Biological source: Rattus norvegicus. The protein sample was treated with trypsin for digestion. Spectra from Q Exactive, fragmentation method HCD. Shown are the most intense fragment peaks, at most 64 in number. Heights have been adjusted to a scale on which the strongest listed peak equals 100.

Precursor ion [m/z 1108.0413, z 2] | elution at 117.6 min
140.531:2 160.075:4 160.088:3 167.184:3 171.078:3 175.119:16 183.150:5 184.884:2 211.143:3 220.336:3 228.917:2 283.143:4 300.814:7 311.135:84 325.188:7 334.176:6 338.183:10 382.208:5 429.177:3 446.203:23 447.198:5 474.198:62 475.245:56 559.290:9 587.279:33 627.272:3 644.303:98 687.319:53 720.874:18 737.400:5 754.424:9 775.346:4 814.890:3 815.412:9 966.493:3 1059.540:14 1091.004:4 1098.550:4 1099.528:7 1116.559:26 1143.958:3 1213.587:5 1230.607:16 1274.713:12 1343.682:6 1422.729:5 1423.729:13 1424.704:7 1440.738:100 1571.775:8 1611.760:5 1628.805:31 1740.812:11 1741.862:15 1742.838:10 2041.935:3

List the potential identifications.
{"(-17.03)-QAQYLGMPINGPFKPDHYR": "99%"}

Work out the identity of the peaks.
175.119 y1 | 183.150 int PI-CO | 211.143 int PI | 283.143 a3 | 311.135 b3 | 325.188 int PIN | 334.176 int YLG | 338.183 y2 | 382.208 int PING | 446.203 a4 | 474.198 b4 | 475.245 y3 | 559.290 a5 | 587.279 b5 | 627.272 b6-NH3 | 644.303 b6 | 687.319 y5 | 720.874 y12^2 | 775.346 b7 | 814.890 y14^2 | 815.412 y6 | 1059.540 y8 | 1098.550 y9-H2O | 1099.528 b10 | 1116.559 y9 | 1213.587 y10-NH3 | 1230.607 y10 | 1343.682 y11 | 1422.729 y12-H2O | 1423.729 y12-NH3 | 1440.738 y12 | 1571.775 y13 | 1611.760 y14-NH3 | 1628.805 y14 | 1740.812 b16 | 1741.862 y15

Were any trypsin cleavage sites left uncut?
None present.

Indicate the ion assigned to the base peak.
Ion: y12. m/z: 1440.738. Corresponds to the last 12 residues (PINGPFKPDHYR), charge 1+.

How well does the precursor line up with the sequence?
Error 0.0 ppm vs. calculated m/z 1108.0413.